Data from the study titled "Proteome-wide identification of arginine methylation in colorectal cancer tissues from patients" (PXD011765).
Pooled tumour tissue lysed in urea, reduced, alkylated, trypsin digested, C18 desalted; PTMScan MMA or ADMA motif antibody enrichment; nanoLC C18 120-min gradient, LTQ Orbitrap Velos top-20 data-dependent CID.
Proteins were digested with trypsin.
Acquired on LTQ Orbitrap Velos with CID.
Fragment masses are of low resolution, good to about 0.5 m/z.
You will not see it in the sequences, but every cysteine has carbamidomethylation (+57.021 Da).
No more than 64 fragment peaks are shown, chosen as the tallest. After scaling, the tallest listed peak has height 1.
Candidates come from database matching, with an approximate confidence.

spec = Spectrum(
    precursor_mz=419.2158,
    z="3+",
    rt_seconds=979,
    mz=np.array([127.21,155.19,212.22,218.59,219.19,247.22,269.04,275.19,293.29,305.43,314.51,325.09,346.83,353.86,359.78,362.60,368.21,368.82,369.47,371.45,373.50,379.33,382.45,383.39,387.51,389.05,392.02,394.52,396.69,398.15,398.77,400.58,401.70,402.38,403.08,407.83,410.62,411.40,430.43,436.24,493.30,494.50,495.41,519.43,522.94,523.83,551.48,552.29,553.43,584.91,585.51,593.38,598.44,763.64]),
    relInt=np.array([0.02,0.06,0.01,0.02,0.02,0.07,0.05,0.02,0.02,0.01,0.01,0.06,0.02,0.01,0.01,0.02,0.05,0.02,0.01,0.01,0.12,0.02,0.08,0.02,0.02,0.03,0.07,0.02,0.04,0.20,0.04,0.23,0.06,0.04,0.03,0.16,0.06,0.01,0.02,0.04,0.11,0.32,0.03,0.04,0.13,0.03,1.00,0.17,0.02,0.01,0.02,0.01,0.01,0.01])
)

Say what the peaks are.
551.48 = y12++ | 494.50 = y10++ | 400.58 = y13+++ | 522.94 = y11++ | 373.50 = b9-H2O++ | 493.30 = y5+ | 382.45 = b9++ | 247.22 = y5++ | 155.19 = b2+ | 436.24 = y4+ | 127.21 = a2+ | 379.33 = y3+

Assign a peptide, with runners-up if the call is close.
GPGGPR(+14.02)GGLGGGM(+15.99)R - 99%

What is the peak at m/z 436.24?
m/z 436.24: y4+, the last 4 residues (GGMR), charge 1+.